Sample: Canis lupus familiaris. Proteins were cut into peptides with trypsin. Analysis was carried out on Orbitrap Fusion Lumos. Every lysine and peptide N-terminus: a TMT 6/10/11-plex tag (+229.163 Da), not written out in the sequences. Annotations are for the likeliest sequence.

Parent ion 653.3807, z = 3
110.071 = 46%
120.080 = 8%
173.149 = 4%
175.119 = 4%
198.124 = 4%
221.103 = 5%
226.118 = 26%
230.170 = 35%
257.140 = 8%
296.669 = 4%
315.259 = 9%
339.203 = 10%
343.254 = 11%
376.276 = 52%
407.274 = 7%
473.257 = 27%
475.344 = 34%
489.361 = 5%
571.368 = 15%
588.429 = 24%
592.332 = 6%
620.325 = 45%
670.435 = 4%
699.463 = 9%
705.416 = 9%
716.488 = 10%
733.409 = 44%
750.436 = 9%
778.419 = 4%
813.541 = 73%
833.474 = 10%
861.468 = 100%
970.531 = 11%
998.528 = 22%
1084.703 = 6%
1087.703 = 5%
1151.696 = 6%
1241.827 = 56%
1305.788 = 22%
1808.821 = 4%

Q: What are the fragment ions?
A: 376.276 is y1; 475.344 is y2; 588.429 is y3; 716.488 is y4; 813.541 is y5; 407.274 is y5++; 473.257 is b2; 620.325 is b3; 733.409 is b4; 861.468 is b5; 998.528 is b6; 699.463 is y4-NH3; 592.332 is a3; 705.416 is a4; 833.474 is a5; 970.531 is a6; 198.124 is internal-PQ-CO; 226.118 is internal-PQ; 339.203 is internal-PQI; 110.071 is immonium H; 120.080 is immonium F; 230.170 is intact tag

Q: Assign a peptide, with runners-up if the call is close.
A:
1. QDFIQHFPQIVK, probability 0.99

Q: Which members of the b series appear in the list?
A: b2, b3, b4, b5 and b6.

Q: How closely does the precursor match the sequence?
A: The deviation from the calculated m/z of 653.3803 is +0.6 ppm.

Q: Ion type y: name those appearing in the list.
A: y1, y2, y3, y4 and y5.

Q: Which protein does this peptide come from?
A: Farnesyl pyrophosphate synthase (FDPS, A0A8C0PL88), residues 82 to 93.